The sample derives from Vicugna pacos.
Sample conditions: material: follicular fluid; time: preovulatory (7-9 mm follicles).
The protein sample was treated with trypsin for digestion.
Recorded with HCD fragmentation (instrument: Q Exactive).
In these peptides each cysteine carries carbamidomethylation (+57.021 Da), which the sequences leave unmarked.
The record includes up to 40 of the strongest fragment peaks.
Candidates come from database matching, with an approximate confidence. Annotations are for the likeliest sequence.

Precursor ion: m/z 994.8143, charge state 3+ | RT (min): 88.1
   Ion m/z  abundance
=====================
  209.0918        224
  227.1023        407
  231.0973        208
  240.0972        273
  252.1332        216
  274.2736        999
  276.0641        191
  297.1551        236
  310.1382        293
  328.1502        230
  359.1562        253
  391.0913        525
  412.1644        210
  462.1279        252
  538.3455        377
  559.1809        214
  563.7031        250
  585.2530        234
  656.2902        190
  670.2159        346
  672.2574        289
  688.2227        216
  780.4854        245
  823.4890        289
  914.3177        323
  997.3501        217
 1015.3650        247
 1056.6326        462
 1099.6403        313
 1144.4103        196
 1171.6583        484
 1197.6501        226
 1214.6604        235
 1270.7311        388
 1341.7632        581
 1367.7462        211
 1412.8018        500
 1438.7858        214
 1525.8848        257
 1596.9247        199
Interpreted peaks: -
Interpretation: no peptide assigned
Precursor neutral mass: 2981.421 Da